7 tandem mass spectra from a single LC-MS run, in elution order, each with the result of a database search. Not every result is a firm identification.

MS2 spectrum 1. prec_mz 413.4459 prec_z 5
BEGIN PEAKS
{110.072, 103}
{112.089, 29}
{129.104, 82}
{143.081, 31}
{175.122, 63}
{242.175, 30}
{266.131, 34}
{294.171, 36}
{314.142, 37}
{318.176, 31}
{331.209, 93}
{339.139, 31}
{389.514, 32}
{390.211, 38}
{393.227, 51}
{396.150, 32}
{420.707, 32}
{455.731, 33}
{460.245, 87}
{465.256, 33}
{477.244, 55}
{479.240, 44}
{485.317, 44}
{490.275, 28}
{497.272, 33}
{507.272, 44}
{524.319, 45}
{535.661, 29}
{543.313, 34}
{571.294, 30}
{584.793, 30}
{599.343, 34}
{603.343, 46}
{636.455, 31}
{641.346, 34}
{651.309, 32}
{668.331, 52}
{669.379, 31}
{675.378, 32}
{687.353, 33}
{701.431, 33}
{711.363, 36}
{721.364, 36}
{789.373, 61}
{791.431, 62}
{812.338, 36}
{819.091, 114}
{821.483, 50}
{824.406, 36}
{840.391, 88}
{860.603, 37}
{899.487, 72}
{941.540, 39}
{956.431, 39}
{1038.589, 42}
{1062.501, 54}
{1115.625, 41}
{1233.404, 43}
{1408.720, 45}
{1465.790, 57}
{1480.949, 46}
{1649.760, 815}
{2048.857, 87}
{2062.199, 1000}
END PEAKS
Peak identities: 110.072: imm H; 175.122: y1; 331.209: y3; 390.211: y10^3; 420.707: y7^2; 460.245: y4; 477.244: y8^2; 524.319: b5-NH3; 641.346: y11^2; 711.363: y6; 840.391: y7
First choice: KGKNIKIISKIENHEGVR
Estimated confidence: highly likely
Lower-ranked matches: nothing close

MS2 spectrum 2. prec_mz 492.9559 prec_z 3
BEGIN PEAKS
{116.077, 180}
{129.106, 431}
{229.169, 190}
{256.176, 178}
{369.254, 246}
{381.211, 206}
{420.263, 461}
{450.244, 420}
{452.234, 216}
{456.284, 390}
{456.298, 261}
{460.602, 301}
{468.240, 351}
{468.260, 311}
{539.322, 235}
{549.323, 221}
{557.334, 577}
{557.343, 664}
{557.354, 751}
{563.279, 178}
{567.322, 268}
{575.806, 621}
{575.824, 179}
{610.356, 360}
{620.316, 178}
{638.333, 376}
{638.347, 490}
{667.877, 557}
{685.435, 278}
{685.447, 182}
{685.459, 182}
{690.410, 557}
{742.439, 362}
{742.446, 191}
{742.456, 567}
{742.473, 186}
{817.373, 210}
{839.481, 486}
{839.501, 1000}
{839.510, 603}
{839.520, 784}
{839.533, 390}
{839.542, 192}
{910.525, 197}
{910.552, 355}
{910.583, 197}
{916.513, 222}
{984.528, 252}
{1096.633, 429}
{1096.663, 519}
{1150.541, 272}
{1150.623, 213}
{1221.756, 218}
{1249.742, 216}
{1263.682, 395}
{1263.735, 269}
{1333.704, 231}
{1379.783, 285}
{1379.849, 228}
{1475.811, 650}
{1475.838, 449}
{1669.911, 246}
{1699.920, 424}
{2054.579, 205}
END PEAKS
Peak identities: 420.263: y7^2; 539.322: a6; 567.322: b6; 610.356: a7; 638.347: b7; 690.410: y13^2; 742.456: y6; 839.510: y7; 910.552: y8; 1379.783: y13
First choice: PLTPASAPQVRLDL-(amid)
Estimated confidence: about even
Lower-ranked matches: nothing close

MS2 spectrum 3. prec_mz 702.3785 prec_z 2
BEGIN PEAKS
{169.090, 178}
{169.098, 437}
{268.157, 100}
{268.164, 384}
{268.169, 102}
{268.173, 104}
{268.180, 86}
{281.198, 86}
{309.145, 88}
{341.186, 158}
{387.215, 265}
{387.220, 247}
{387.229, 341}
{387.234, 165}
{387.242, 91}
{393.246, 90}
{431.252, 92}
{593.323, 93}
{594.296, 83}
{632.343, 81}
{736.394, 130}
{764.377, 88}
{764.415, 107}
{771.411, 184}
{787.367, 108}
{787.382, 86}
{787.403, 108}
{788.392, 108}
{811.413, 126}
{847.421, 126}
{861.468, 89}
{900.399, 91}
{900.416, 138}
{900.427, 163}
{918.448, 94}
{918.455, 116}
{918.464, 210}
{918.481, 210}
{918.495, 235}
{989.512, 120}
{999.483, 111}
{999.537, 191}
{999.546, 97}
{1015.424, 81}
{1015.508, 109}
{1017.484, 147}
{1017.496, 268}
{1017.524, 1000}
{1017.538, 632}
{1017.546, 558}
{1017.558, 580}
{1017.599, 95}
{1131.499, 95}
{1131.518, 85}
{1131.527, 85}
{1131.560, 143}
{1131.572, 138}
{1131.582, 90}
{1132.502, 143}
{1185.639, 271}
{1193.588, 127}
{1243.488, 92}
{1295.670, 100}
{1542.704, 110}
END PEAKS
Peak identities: 341.186: b4; 387.220: y4; 593.323: b12^2; 632.343: b6; 847.421: b8; 918.455: y9-NH3; 918.464: b9; 999.537: b10-H2O; 1017.538: b10; 1185.639: b12
First choice: GPVSKYSQAVPAVT
Estimated confidence: highly likely
Lower-ranked matches: nothing close

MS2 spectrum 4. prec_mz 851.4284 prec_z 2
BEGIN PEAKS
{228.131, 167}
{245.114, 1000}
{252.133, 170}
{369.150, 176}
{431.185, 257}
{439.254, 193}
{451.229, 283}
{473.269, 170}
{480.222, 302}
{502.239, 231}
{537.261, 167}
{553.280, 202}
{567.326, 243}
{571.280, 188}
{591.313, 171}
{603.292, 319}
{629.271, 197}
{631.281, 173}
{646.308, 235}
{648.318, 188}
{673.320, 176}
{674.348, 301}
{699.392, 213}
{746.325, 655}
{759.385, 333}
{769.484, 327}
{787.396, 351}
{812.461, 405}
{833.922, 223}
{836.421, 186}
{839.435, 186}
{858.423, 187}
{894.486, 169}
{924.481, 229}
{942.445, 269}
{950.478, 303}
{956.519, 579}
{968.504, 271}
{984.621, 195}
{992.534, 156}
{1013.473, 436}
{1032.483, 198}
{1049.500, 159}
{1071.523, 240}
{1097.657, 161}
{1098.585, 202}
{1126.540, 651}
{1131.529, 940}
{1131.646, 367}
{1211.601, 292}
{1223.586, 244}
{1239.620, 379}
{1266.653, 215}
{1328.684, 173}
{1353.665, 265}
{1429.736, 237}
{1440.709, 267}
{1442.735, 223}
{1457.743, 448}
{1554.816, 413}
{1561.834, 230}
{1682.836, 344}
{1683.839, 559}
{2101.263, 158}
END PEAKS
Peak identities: nothing assigned
First choice: no peptide assigned

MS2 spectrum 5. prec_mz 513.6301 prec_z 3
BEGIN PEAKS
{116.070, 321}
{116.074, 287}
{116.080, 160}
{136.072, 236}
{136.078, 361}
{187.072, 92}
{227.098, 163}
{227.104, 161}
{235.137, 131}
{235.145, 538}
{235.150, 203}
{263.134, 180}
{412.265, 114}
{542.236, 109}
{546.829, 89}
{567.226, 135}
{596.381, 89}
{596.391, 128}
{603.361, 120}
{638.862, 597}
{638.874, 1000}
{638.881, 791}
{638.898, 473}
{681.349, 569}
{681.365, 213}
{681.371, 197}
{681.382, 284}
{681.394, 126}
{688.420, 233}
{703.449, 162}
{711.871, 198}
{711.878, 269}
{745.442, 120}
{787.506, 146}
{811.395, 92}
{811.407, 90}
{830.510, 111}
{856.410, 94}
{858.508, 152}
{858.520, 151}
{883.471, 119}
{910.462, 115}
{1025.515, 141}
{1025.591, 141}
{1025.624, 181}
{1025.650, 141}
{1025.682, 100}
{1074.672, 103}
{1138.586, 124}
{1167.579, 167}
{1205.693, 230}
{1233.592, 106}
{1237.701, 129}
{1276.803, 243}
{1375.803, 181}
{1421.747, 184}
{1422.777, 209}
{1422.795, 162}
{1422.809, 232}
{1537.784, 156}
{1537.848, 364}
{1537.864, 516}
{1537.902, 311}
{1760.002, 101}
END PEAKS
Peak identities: 136.078: imm Y; 235.145: a2; 263.134: b2; 412.265: internal-AIAR; 603.361: y12^2; 638.881: y13^2; 681.365: y7; 688.420: y14^2; 745.442: b7; 858.520: b8; 1205.693: y12; 1375.803: y14
First choice: YVAIARALPAGPRPS
Estimated confidence: more likely than not
Lower-ranked matches: nothing close

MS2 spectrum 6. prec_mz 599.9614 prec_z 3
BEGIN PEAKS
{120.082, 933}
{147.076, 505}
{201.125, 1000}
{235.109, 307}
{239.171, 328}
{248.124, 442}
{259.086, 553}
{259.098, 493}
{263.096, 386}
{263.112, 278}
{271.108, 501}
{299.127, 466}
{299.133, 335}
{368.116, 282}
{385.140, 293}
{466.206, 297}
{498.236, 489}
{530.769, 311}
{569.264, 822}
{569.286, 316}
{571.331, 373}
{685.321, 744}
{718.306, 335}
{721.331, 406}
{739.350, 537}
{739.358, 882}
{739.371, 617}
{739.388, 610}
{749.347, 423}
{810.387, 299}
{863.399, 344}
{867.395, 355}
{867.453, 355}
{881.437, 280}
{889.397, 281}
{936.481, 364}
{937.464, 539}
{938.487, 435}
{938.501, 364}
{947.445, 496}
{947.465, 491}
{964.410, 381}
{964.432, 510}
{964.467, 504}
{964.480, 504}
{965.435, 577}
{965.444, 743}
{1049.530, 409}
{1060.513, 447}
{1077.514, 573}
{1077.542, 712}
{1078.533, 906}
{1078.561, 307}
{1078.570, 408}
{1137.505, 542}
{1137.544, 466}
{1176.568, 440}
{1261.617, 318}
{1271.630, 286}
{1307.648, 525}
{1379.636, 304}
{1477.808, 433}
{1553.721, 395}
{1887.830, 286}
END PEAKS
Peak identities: 147.076: y1; 201.125: a2; 248.124: y2; 721.331: y7; 749.347: b6; 863.399: b7; 964.432: b8; 965.435: b8 13C; 1049.530: y10; 1060.513: b9-NH3; 1077.542: b9
First choice: DLSRYNNTLVESASTQ
Estimated confidence: highly likely
Lower-ranked matches: nothing close

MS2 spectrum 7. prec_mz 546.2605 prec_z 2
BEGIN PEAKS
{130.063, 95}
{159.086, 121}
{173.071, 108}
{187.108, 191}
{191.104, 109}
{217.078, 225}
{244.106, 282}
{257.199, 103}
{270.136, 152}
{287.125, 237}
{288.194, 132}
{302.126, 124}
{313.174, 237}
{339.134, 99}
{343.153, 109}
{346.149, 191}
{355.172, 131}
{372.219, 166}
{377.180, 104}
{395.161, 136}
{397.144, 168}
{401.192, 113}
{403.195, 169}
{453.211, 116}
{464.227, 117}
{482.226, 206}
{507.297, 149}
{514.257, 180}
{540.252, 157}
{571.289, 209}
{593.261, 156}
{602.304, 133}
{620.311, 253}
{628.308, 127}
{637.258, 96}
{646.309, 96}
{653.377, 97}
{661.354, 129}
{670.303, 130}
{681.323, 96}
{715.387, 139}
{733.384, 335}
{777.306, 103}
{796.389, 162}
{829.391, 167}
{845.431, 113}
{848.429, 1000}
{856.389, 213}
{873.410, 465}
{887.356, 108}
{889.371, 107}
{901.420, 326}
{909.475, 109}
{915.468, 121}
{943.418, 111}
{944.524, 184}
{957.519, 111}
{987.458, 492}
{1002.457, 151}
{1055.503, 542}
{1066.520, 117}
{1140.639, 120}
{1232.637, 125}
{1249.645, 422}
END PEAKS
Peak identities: nothing assigned
First choice: no confident match

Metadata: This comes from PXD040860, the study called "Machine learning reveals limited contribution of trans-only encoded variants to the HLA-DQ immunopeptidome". The biological source of the sample is Homo sapiens. No protease step here; the peptides were measured undigested. Data were collected on TripleTOF 5600.